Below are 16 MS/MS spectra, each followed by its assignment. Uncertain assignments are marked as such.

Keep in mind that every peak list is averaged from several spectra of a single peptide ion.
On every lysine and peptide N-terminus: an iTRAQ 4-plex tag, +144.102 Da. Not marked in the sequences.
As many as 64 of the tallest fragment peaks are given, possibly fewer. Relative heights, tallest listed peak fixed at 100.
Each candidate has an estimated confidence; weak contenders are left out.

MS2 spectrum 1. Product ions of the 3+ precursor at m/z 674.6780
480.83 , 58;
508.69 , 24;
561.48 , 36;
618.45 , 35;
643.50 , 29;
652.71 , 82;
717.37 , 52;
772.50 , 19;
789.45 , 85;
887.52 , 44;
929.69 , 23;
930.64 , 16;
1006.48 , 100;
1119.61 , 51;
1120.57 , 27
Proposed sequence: MIQPQTYLNVADNSGAR (0.60)
Fragment matches:
789.45  y8
508.69  y10²⁺
1006.48  b7
1119.61  b8
772.50  y8-NH3
1120.57  b8 M+1

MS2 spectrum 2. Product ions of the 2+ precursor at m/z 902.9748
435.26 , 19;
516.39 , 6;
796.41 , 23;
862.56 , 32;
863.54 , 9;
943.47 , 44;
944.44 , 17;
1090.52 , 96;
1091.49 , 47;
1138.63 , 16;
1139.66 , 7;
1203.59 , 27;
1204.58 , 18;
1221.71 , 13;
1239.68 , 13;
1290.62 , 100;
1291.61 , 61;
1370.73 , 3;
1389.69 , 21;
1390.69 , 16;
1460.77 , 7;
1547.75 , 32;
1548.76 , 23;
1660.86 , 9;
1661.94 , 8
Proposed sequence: ISAVSIFFETMPYR (0.99)
Mods: only the fixed ones
Intensity explained: 96%
Fragment matches:
435.26  y3
796.41  y6
943.47  y7
1090.52  y8
1203.59  y9
1290.62  y10
1389.69  y11
1460.77  y12
1547.75  y13
862.56  b7
1138.63  b9
1239.68  b10
1370.73  b11
1221.71  b10-H2O
863.54  b7 M+1
944.44  y7 M+1
1091.49  y8 M+1
1139.66  b9 M+1
1204.58  y9 M+1
1291.61  y10 M+1
1390.69  y11 M+1
1548.76  y13 M+1

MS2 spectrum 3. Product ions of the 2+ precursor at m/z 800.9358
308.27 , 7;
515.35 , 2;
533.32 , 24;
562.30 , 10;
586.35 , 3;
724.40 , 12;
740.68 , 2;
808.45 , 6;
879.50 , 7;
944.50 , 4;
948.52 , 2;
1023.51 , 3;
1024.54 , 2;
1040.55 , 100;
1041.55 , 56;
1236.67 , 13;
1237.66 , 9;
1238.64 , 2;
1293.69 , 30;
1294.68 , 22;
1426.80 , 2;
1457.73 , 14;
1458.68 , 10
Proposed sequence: YGPVPPFLTYFR (0.90)
Mods: only the fixed ones
Intensity explained: 79%
Fragment matches:
586.35  y4
1040.55  y8
1236.67  y10
1293.69  y11
308.27  b1
1426.80  b11
1023.51  y8-NH3
533.32  a4
1024.54  y8-NH3 M+1
1041.55  y8 M+1
1237.66  y10 M+1
1294.68  y11 M+1

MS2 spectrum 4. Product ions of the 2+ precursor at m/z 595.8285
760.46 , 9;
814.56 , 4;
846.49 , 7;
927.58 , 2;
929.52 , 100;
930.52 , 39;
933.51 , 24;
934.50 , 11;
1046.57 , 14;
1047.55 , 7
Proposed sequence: LSSPATLN[Deamidated]SR (0.90)
Mods: deamidation on N8
Intensity explained: 85%
Fragment matches:
846.49  y8
933.51  y9
814.56  b7
929.52  b8
930.52  b8 M+1
934.50  y9 M+1

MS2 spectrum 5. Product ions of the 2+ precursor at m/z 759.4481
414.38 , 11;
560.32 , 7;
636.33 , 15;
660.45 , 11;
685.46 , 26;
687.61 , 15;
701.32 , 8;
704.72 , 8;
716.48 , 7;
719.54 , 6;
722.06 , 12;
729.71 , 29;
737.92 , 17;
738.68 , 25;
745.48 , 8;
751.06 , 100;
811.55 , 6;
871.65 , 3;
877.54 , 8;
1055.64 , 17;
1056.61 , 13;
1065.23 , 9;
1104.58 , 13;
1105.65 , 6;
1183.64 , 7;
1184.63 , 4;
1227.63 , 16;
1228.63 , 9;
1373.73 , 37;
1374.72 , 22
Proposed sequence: LRVEDALNATK (0.90)
Mods: only the fixed ones
Intensity explained: 21%
Fragment matches:
1104.58  y9
414.38  b2
1055.64  b8
1227.63  b10
560.32  y4-NH3
811.55  b6-NH3
1056.61  b8 M+1
1105.65  y9 M+1
1228.63  b10 M+1

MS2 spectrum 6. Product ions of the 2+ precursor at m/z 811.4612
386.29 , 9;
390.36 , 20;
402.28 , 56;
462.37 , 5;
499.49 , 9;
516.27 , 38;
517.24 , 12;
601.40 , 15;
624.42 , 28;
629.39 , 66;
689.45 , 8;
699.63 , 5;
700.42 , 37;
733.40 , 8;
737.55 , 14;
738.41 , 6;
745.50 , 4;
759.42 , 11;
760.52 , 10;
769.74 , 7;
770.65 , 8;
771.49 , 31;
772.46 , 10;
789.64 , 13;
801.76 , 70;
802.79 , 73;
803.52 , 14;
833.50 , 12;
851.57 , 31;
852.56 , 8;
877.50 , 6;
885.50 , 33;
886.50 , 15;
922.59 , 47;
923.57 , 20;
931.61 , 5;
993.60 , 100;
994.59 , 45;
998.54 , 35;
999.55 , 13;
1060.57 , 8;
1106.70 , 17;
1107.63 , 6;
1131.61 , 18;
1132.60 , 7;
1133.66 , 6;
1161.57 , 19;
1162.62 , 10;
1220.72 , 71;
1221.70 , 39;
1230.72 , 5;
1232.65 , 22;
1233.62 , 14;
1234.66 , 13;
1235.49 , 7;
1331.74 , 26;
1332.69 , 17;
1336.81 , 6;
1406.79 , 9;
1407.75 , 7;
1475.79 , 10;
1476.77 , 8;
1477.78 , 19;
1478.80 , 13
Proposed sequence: AADNIAANLYAVK (0.99)
Mods: only the fixed ones
Intensity explained: 77%
Fragment matches:
390.36  y2
624.42  y4
737.55  y5
851.57  y6
922.59  y7
993.60  y8
1106.70  y9
1220.72  y10
1406.79  y12
402.28  b3
516.27  b4
629.39  b5
700.42  b6
771.49  b7
885.50  b8
998.54  b9
1161.57  b10
1232.65  b11
1331.74  b12
833.50  y6-H2O
601.40  a5
802.79  p-H2O²⁺
517.24  b4 M+1
738.41  y5 M+1
772.46  b7 M+1
852.56  y6 M+1
886.50  b8 M+1
923.57  y7 M+1
994.59  y8 M+1
999.55  b9 M+1
1107.63  y9 M+1
1162.62  b10 M+1
1221.70  y10 M+1
1233.62  b11 M+1
1332.69  b12 M+1
1407.75  y12 M+1

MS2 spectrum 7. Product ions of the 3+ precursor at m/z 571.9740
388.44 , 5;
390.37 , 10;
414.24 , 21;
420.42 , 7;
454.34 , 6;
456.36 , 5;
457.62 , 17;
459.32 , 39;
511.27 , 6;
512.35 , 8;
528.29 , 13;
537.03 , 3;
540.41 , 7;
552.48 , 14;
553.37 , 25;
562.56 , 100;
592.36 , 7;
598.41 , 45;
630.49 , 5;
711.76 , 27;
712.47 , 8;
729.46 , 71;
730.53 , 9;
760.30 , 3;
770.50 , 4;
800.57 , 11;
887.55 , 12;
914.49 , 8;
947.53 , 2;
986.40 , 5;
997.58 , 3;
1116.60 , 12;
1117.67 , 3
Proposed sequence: NTVPGDVSAMVPGGIR (0.90)
Mods: only the fixed ones
Intensity explained: 53%
Fragment matches:
598.41  y6
729.46  y7
800.57  y8
887.55  y9
459.32  b3
414.24  b7²⁺
914.49  b8
457.62  b8²⁺
1116.60  b10
770.50  b15²⁺
712.47  y7-NH3
528.29  a4
730.53  y7 M+1
1117.67  b10 M+1

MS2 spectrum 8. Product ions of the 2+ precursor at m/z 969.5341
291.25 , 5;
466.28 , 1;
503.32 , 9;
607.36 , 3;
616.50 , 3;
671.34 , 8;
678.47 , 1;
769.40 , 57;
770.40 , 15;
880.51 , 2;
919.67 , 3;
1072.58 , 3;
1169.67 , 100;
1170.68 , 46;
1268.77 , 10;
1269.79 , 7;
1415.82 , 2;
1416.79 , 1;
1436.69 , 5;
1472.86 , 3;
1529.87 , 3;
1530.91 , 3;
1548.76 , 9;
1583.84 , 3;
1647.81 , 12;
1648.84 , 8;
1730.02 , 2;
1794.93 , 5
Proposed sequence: YTGGM[Oxidation]VPDVNQIIVK (0.99)
Mods: oxidation on M5
Intensity explained: 91%
Fragment matches:
291.25  y1
503.32  y3
616.50  y4
1072.58  y8
1169.67  y9
1268.77  y10
1415.82  y11
1472.86  y12
1529.87  y13
466.28  b3
769.40  b6
1548.76  b13
1647.81  b14
1530.91  b13-H2O
770.40  b6 M+1
1170.68  y9 M+1
1269.79  y10 M+1
1416.79  y11 M+1
1648.84  b14 M+1

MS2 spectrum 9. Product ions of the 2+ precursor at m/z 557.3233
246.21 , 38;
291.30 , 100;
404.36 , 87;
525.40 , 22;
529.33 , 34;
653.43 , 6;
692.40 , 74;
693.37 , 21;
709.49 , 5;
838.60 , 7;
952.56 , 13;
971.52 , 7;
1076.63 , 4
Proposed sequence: EVSSYLK (0.90)
Mods: only the fixed ones
Intensity explained: 85%
Fragment matches:
291.30  y1
404.36  y2
529.33  b4-H2O
692.40  b5-H2O
246.21  a1
693.37  b5-H2O M+1

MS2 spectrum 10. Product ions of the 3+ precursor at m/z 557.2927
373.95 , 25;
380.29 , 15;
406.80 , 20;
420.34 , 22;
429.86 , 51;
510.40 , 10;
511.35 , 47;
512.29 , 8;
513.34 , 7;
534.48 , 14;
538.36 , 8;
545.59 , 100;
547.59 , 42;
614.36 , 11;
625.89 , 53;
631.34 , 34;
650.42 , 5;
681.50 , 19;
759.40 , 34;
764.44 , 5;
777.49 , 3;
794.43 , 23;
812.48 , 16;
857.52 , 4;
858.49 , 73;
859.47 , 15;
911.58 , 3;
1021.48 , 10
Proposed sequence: NQADSVVYQTEK (0.90)
Mods: only the fixed ones
Intensity explained: 59%
Fragment matches:
420.34  y2
812.48  y5
406.80  y5²⁺
911.58  y6
759.40  b6
380.29  b6²⁺
858.49  b7
429.86  b7²⁺
1021.48  b8
511.35  b8²⁺
625.89  b10²⁺
794.43  y5-H2O
681.50  b11-H2O²⁺
859.47  b7 M+1

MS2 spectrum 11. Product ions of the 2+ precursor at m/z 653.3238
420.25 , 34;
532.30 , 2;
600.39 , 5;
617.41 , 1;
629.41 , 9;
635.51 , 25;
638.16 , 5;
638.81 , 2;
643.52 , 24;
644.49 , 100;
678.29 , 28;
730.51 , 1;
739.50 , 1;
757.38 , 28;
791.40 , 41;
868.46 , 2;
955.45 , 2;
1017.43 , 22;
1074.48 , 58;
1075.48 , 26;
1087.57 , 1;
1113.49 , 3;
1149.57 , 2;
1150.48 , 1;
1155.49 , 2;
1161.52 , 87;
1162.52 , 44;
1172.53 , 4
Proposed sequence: SGPELEESGTR (0.99)
Mods: only the fixed ones
Intensity explained: 62%
Fragment matches:
420.25  y4
678.29  y6
791.40  y7
1017.43  y9
1074.48  y10
757.38  b6
955.45  b8-H2O
1113.49  b10-H2O
600.39  a5
644.49  p-H2O²⁺
1075.48  y10 M+1

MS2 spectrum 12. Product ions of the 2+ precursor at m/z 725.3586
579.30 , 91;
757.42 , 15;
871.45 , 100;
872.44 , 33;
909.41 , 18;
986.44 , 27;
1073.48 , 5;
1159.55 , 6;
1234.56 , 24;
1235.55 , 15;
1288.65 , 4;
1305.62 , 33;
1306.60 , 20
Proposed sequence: ATFDNSEYSK (0.99)
Mods: only the fixed ones
Intensity explained: 84%
Fragment matches:
757.42  y5
871.45  y6
986.44  y7
1234.56  y9
579.30  b4
909.41  b7
1159.55  b9
872.44  y6 M+1
1235.55  y9 M+1

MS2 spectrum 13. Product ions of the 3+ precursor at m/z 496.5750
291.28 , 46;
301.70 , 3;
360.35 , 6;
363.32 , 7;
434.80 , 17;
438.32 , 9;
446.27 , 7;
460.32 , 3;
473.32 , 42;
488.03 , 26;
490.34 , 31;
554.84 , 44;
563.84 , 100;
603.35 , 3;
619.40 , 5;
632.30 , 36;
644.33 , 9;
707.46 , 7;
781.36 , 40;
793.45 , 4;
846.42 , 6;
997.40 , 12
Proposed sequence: YTGEGESEEAK (0.90)
Mods: only the fixed ones
Intensity explained: 76%
Fragment matches:
291.28  y1
707.46  y5
781.36  b6
434.80  b7²⁺
997.40  b8
563.84  b9²⁺
473.32  y3-H2O
603.35  y4-NH3
490.34  b8-H2O²⁺
554.84  b9-H2O²⁺
438.32  a3 or y7-H2O²⁺

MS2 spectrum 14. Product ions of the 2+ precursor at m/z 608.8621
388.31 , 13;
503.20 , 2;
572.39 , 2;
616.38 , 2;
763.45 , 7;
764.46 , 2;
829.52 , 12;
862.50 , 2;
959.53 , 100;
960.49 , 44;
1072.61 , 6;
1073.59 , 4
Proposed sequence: IPVFLDGGVR (0.99)
Mods: only the fixed ones
Intensity explained: 94%
Fragment matches:
388.31  y4
503.20  y5
616.38  y6
763.45  y7
862.50  y8
959.53  y9
829.52  b6
764.46  y7 M+1
960.49  y9 M+1

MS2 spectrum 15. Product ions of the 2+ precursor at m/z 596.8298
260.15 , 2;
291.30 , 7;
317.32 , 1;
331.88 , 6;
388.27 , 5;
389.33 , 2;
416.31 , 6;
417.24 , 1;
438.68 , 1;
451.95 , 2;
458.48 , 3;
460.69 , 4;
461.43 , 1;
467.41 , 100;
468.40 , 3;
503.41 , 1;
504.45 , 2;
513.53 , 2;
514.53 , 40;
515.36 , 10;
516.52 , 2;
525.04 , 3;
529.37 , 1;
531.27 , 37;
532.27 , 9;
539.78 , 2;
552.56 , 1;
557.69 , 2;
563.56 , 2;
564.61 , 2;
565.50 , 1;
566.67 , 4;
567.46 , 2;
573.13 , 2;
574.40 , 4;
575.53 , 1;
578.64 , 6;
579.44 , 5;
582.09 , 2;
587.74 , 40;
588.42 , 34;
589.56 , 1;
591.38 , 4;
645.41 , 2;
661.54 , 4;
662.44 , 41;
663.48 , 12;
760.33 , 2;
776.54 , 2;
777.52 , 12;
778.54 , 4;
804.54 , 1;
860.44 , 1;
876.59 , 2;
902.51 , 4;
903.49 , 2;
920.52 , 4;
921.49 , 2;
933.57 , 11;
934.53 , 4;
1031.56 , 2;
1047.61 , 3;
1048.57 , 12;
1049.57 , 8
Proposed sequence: DGVDASGRK (0.99)
Mods: only the fixed ones
Intensity explained: 62%
Fragment matches:
291.30  y1
591.38  y4
662.44  y5
331.88  y5²⁺
777.52  y6
933.57  y8
467.41  y8²⁺
260.15  b1
416.31  b3
531.27  b4
902.51  b8
645.41  y5-NH3
388.27  a3
587.74  p-H2O²⁺
417.24  b3 M+1
532.27  b4 M+1
663.48  y5 M+1
778.54  y6 M+1
903.49  b8 M+1
934.53  y8 M+1

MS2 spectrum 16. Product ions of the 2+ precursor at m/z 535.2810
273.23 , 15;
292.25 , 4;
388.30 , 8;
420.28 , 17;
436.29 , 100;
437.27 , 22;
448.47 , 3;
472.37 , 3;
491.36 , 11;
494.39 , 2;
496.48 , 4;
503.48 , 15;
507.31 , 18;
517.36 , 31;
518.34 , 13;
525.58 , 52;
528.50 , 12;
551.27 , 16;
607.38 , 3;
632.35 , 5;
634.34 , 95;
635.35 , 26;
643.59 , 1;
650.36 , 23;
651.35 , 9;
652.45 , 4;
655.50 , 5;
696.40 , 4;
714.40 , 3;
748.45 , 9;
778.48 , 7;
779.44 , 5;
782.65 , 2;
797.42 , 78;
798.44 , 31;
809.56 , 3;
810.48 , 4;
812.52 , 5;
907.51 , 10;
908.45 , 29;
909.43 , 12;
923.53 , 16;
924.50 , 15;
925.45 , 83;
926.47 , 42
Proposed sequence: QFVDNFR (0.99)
Mods: only the fixed ones
Intensity explained: 52%
Fragment matches:
436.29  y3
551.27  y4
650.36  y5
797.42  y6
273.23  b1
420.28  b2
634.34  b4
748.45  b5
632.35  y5-H2O
491.36  a3
437.27  y3 M+1
635.35  b4 M+1
651.35  y5 M+1
798.44  y6 M+1

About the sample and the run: Sample species: Arabidopsis thaliana. Precursors were fragmented using CID. The fragment scans are low resolution (about ±0.5 m/z).